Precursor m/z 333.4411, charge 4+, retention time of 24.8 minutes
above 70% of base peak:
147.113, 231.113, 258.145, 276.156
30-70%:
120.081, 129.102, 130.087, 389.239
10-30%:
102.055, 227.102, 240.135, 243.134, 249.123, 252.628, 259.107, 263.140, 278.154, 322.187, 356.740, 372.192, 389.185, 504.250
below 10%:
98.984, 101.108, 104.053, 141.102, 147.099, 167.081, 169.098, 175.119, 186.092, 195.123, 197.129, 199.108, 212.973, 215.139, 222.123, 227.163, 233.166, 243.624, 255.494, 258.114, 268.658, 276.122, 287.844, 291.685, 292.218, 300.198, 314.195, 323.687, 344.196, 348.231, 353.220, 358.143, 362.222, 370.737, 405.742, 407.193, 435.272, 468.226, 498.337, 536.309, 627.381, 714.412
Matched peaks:
| m/z | ion |
|---|---|
| 147.113 | y1 +K |
| 278.154 | y2 +M |
| 407.193 | y3 +E |
| 504.250 | y4 +P |
| 252.628 | y4^2+ |
| 129.102 | b2^2+ +KK |
| 498.337 | b5 +AGL |
| 627.381 | b6 +E |
| 314.195 | b6^2+ |
| 370.737 | b7^2+ +L |
| 130.087 | y1-17 |
| 389.185 | y3-18 |
| 243.624 | y4-18^2+ |
| 362.222 | b7-17^2+ |
| 405.742 | b8-17^2+ |
| 101.108 | a1 |
| 358.143 | int(PEM) |
| 102.055 | imm. E |
| 104.053 | imm. M |
Plausible peptides:
- KKAGLELSPEMK	99%
Precursor mass error: +2.0 ppm | Cleavages seen: 8 of 11 | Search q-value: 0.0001 | Source protein: Calbindin (CALB1, P04467) | Residues: 48-59 | Taxon: Bos taurus | Measured neutral mass: 1329.735 Da

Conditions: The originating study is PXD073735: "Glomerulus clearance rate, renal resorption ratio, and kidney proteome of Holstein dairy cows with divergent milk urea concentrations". Source organism: Bos taurus. Sample conditions: strain: German Holstein; material: kidney cortex and medulla; medium: total mixed ration, 15% crude protein. Proteins were digested with trypsin. Data were collected on Q Exactive HF.